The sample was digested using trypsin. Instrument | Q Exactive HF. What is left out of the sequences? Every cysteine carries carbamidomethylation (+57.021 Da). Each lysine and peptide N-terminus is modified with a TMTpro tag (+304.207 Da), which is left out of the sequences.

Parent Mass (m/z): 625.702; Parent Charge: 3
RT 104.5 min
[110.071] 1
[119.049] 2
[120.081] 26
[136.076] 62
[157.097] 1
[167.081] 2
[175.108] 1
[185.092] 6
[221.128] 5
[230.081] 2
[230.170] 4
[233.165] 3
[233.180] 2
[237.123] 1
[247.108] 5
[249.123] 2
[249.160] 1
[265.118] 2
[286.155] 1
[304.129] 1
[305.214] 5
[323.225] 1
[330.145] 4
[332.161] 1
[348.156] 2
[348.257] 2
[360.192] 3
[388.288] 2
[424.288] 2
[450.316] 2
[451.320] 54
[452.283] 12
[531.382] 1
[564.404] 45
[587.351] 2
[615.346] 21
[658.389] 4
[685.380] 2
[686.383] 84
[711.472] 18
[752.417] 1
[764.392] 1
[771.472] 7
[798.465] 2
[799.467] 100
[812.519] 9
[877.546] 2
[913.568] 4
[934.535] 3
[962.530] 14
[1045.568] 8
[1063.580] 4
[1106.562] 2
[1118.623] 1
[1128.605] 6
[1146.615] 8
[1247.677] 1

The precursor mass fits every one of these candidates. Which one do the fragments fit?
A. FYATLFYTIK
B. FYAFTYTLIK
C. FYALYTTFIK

The answer is C. The counts of b and y ions that match are 5 for A, 5 for B and 11 for C.

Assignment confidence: secure, 99%
Identified fragments:
* 120.081 = Imm-F
* 136.076 = Imm-Y
* 221.128 = internal-TF-CO
* 237.123 = internal-YT-CO
* 247.108 = internal-YT-H2O
* 249.123 = internal-TF
* 265.118 = internal-YT
* 305.214 = intact tag
* 424.288 = a1
* 451.320 = y1
* 452.283 = b1
* 564.404 = y2
* 587.351 = a2
* 615.346 = b2
* 658.389 = a3
* 686.383 = b3
* 711.472 = y3
* 771.472 = a4
* 799.467 = b4
* 812.519 = y4
* 913.568 = y5
* 934.535 = a5
* 962.530 = b5
* 1045.568 = b6-H2O
* 1063.580 = b6
* 1146.615 = b7-H2O